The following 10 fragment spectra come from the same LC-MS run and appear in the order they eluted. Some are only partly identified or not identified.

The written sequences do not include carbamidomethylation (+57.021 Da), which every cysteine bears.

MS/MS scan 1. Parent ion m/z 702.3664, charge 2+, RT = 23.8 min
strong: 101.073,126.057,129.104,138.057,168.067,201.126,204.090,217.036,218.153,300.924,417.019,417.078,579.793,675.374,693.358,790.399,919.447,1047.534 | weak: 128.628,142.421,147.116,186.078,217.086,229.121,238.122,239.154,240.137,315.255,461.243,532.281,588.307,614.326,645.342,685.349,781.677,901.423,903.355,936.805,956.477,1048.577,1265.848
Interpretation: EVQKEN[+0.9840]ESLQAK
Estimated probability: 0.98
PTMs: deamidation on N6; Explained intensity: 37%; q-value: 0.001
Annotated peaks: y(1) at 147.116; y(2) at 218.153; y(6) at 675.374; y(7) at 790.399; y(8) at 919.447; y(9) at 1047.534; y(10)²⁺ at 588.307; b(2) at 229.121; b(5) at 614.326; y(1)-H2O at 129.104; y(10)-NH3²⁺ at 579.793; a(2) at 201.126; parent-H2O²⁺ at 693.358; Imm-Q at 101.073

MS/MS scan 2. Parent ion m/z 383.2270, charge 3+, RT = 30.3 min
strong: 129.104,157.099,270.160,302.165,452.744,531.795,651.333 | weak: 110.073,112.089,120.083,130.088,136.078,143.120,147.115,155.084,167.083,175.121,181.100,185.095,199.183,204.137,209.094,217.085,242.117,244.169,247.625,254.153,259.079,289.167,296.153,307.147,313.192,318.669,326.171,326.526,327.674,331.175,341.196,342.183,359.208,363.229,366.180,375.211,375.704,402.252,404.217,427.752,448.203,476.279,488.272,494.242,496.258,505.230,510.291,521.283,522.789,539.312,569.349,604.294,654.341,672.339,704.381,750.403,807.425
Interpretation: IT[-18.0106]PERPLPSR
Estimated probability: 0.40
Close rivals: other [0.60]
Annotated peaks: y(1) at 175.121; y(3) at 359.208; y(5) at 569.349; y(6)²⁺ at 363.229; y(7)²⁺ at 427.752; y(8)²⁺ at 476.279; y(3)-H2O at 341.196; y(3)-NH3 at 342.183; Imm-R-NH3 at 112.089

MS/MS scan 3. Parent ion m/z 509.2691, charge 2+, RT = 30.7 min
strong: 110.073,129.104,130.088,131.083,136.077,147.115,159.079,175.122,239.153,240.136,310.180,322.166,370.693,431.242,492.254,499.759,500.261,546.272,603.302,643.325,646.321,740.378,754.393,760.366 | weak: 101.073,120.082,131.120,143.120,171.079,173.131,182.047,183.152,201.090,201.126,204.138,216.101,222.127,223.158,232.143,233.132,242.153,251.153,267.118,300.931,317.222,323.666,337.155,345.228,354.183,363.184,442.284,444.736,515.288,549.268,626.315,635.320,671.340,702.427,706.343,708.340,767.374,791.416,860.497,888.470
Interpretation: QKNPWMGR selected as M+1
Estimated probability: 0.99
PTMs: none; Explained intensity: 26%; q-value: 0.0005
Annotated peaks: y(1) at 175.122; y(2) at 232.143; y(3) at 363.184; y(4) at 549.268; y(5) at 646.321; y(5)²⁺ at 323.666; y(6) at 760.366; y(7) at 888.470; y(7)²⁺ at 444.736; b(2)-H2O at 239.153; b(2)-NH3 at 240.136; b(3)-NH3 at 354.183; b(6)-H2O at 767.374; a(1) at 101.073; parent-H2O²⁺ at 499.759; parent-H2O²⁺+i at 500.261

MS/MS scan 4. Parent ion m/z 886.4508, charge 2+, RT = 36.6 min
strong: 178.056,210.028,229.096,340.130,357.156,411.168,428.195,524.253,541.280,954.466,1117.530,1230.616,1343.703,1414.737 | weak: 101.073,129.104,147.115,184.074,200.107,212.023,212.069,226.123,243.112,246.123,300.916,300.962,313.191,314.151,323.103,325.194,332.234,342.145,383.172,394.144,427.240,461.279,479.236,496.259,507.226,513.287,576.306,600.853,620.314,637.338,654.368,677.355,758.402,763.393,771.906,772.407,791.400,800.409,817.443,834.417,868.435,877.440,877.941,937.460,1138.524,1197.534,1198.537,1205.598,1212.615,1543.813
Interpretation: NNQAILYYNTDEGKK selected as M+1
Estimated probability: 0.99
PTMs: none; Explained intensity: 73%; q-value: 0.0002
Annotated peaks: y(1) at 147.115; y(3) at 332.234; y(4) at 461.279; y(5) at 576.306; y(6) at 677.355; y(7) at 791.400; y(8) at 954.466; y(9) at 1117.530; y(10) at 1230.616; y(11) at 1343.703; y(12) at 1414.737; y(13)²⁺ at 771.906; b(2) at 229.096; b(3) at 357.156; b(4) at 428.195; b(5) at 541.280; b(6) at 654.368; y(1)-H2O at 129.104; y(10)-H2O at 1212.615; y(13)-NH3²⁺ at 763.393; b(2)-NH3 at 212.069; b(3)-NH3 at 340.130; b(4)-NH3 at 411.168; b(5)-NH3 at 524.253; b(6)-NH3 at 637.338; b(7)-NH3 at 800.409; a(5) at 513.287; parent-NH3²⁺ at 877.440; internal QA at 200.107; internal NQ at 243.112; internal QAI at 313.191; internal NQA at 314.151; Imm-Q at 101.073; y(13)²⁺+i at 772.407; parent-NH3²⁺+i at 877.941

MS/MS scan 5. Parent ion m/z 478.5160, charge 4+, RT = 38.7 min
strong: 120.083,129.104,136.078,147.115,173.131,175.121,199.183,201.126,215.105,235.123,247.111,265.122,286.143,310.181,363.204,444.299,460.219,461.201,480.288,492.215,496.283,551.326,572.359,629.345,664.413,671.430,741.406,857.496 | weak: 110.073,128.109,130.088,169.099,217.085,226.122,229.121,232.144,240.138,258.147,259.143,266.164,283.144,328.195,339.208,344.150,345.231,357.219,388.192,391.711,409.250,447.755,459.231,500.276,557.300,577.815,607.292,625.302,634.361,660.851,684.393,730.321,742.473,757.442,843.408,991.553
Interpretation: VTDIDVIYPHKPAGASAR selected as M+1
Estimated probability: 0.99
PTMs: none; Explained intensity: 26%; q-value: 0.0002
Annotated peaks: y(1) at 175.121; y(7) at 629.345; y(8) at 757.442; y(9)²⁺ at 447.755; y(10) at 991.553; y(10)²⁺ at 496.283; y(11)²⁺ at 577.815; y(12)²⁺ at 634.361; y(14)²⁺ at 741.406; b(2) at 201.126; a(2) at 173.131; internal PAG at 226.122; internal DID at 344.150; Imm-H at 110.073; Imm-Y at 136.078

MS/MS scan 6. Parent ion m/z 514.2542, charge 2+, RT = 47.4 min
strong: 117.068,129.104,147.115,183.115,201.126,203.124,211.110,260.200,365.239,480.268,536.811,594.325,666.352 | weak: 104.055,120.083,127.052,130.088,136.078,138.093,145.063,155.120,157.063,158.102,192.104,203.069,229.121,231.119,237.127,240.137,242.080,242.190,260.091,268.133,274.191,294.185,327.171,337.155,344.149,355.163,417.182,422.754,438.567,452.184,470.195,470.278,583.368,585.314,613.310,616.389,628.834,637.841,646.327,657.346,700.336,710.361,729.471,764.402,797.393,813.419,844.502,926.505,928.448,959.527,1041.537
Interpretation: MVSPGFDFK
Estimated probability: 0.80
Close rivals: other [0.20]
Annotated peaks: y(1) at 147.115; y(2) at 294.185; y(5) at 613.310; y(6) at 710.361; y(7) at 797.393; b(2) at 231.119; y(1)-H2O at 129.104; y(1)-NH3 at 130.088; a(2) at 203.124; Imm-M at 104.055; Imm-F at 120.083

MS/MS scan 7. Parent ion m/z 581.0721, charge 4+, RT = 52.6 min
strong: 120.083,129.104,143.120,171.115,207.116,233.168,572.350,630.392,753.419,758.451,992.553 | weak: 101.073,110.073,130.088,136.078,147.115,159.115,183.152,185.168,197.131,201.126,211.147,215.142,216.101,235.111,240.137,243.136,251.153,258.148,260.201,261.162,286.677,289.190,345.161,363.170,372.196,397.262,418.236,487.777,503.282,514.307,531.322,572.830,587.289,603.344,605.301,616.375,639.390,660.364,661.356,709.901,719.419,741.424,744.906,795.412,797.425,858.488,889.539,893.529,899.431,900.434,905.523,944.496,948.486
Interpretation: ELFSQPLSVNTSQHILEHLK selected as M+1
Estimated probability: 0.99
PTMs: none; Explained intensity: 36%; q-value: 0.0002
Annotated peaks: y(1) at 147.115; y(2) at 260.201; y(3) at 397.262; y(5) at 639.390; y(7) at 889.539; y(10)²⁺ at 603.344; y(11)²⁺ at 660.364; y(12)²⁺ at 709.901; y(13)²⁺ at 753.419; y(15)²⁺ at 858.488; b(2) at 243.136; b(5) at 605.301; y(1)-H2O at 129.104; y(1)-NH3 at 130.088; y(13)-NH3²⁺ at 744.906; b(3)-H2O at 372.196; b(5)-H2O at 587.289; b(7)-H2O at 797.425; a(2) at 215.142; internal FSQ-H2O at 345.161; internal FSQ at 363.170; Imm-Q at 101.073; Imm-H at 110.073; Imm-F at 120.083

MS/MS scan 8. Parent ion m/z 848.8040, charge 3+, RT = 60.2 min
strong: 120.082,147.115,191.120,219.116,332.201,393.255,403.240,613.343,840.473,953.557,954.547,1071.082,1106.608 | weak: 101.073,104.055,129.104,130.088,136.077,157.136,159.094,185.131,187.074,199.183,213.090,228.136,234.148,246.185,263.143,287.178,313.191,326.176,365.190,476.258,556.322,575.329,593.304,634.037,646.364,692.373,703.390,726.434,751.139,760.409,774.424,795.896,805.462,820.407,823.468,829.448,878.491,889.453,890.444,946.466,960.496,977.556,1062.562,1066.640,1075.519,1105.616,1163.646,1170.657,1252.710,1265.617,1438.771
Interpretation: AFIAPSKYVQGEGELLNLGYFVK selected as M+1
Estimated probability: 0.99
PTMs: none; Explained intensity: 74%; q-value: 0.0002
Annotated peaks: y(1) at 147.115; y(2) at 246.185; y(3) at 393.255; y(4) at 556.322; y(5) at 613.343; y(6) at 726.434; y(7) at 840.473; y(8) at 953.557; y(9) at 1066.640; y(11) at 1252.710; y(13) at 1438.771; y(19)²⁺ at 1071.082; y(20)²⁺ at 1106.608; b(2) at 219.116; b(3) at 332.201; b(4) at 403.240; b(8) at 878.491; b(9) at 977.556; b(10) at 1105.616; y(1)-H2O at 129.104; y(1)-NH3 at 130.088; y(19)-NH3²⁺ at 1062.562; a(2) at 191.120; internal IA-CO at 157.136; internal IA at 185.131; internal GE at 187.074; internal VQ at 228.136; internal YV at 263.143; internal PSK at 313.191; internal PSKY at 476.258; internal PSKYV at 575.329; internal PSKYVQ at 703.390; Imm-Q at 101.073; Imm-F at 120.082; Imm-Y at 136.077

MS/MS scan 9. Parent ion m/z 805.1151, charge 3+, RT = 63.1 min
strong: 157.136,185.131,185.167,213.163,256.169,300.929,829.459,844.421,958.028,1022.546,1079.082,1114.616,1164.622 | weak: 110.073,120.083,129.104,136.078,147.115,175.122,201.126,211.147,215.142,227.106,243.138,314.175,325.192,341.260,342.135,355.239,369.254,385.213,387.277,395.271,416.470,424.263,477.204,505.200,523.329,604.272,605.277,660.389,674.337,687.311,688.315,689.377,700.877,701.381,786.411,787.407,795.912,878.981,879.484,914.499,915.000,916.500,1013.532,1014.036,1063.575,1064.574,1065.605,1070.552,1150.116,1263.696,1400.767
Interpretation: IAALESAVSGLHVTFSPMVDLVR selected as M+1
Estimated probability: 0.99
PTMs: none; Explained intensity: 71%; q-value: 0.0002
Annotated peaks: y(1) at 175.122; y(3) at 387.277; y(7) at 829.459; y(8) at 916.500; y(9) at 1063.575; y(10) at 1164.622; y(11) at 1263.696; y(12) at 1400.767; y(12)²⁺ at 700.877; y(16)²⁺ at 878.981; y(17)²⁺ at 914.499; y(18)²⁺ at 958.028; y(19)²⁺ at 1022.546; y(20)²⁺ at 1079.082; y(21)²⁺ at 1114.616; y(22)²⁺ at 1150.116; b(2) at 185.131; b(3) at 256.169; b(4) at 369.254; b(20)²⁺ at 1013.532; y(4)-NH3²⁺ at 243.138; y(19)-NH3²⁺ at 1014.036; y(20)-NH3²⁺ at 1070.552; a(2) at 157.136; a(4) at 341.260; internal LV-CO at 185.167; internal VT at 201.126; internal LV at 213.163; internal ALE at 314.175; internal AALE at 385.213; Imm-H at 110.073; Imm-F at 120.083; y(12)²⁺+i at 701.381; y(16)²⁺+i at 879.484; y(17)²⁺+i at 915.000; y(9)+i at 1064.574

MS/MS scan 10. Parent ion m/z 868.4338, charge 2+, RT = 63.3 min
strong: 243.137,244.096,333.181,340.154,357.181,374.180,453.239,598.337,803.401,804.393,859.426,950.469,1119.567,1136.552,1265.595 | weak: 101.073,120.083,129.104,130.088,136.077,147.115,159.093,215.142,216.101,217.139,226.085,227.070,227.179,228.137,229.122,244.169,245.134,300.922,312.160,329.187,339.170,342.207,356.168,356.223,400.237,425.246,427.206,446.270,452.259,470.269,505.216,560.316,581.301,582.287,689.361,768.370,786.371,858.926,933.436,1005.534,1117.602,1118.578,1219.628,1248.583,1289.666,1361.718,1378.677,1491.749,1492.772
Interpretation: QDLLEWFNENIGEK selected as M+1
Estimated probability: 0.99
PTMs: none; Explained intensity: 75%; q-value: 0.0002
Annotated peaks: y(1) at 147.115; y(3) at 333.181; y(4) at 446.270; y(5) at 560.316; y(6) at 689.361; y(7) at 803.401; y(8) at 950.469; y(9) at 1136.552; y(10) at 1265.595; y(11) at 1378.677; b(2) at 244.096; b(3) at 357.181; b(4) at 470.269; y(1)-H2O at 129.104; y(1)-NH3 at 130.088; y(7)-NH3 at 786.371; y(8)-NH3 at 933.436; b(2)-H2O at 226.085; b(2)-NH3 at 227.070; b(3)-H2O at 339.170; b(3)-NH3 at 340.154; b(4)-H2O at 452.259; b(4)-NH3 at 453.239; b(5)-H2O at 581.301; b(5)-NH3 at 582.287; b(6)-NH3 at 768.370; a(1) at 101.073; a(2) at 216.101; a(3) at 329.187; parent-H2O²⁺ at 858.926; parent-NH3²⁺ at 859.426; internal LE-CO at 215.142; internal LL at 227.179; internal NI at 228.137; internal DL at 229.122; internal LE at 243.137; internal DLL at 342.207; internal LLE at 356.223; Imm-F at 120.083; Imm-W at 159.093

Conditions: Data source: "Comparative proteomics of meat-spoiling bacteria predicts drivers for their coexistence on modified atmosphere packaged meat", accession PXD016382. Enzyme used for proteolysis: trypsin. Instrument used: Q Exactive HF-X. Fragmentation used: HCD.